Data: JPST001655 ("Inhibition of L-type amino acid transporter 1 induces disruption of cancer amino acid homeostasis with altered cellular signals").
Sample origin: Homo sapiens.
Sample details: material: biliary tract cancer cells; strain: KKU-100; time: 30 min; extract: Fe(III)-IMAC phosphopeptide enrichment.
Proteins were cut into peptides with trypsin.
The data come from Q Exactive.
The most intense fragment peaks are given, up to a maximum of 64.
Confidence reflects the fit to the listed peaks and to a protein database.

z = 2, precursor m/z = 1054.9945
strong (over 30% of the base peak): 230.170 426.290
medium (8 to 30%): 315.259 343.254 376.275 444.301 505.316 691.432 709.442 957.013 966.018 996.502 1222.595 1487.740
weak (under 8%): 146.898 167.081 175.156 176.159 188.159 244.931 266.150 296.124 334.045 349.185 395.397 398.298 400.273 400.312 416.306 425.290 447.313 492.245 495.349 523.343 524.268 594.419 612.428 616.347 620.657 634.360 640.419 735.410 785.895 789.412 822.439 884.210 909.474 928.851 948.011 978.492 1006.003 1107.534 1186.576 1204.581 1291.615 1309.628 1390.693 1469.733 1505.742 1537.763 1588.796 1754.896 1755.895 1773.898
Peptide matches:
* (tmt)-LT(ph)PVS(ph)PESSSTEEK(tmt) | 98%
Mods: a TMT 6/10/11-plex tag on the N-terminus, phosphorylation on T2, phosphorylation on S5 and a TMT 6/10/11-plex tag on K14 | Theoretical neutral mass: 2107.9733 Da | Precursor error: +0.5 ppm | Cleavages seen: 10 of 13 | Source protein: Sequestosome-1 (SQSTM1, Q13501) | Location: 268-281 | Organism: Homo sapiens
Explained peaks: 230.170: intact tag, 315.259: a1, 343.254: b1, 376.275: y1, 426.290: b2-H3PO4, 505.316: y2, 523.343: b3-H3PO4, 524.268: b2, 616.347: y3-H2O, 634.360: y3, 735.410: y4, 789.412: b5-H3PO4, 822.439: y5, 909.474: y6, 978.492: y7-H2O, 996.502: y7, 1006.003: parent-H3PO4 2+, 1107.534: y8-H2O, 1204.581: y9-H2O, 1222.595: y9, 1291.615: y10-H3PO4, 1390.693: y11-H3PO4, 1487.740: y12-H3PO4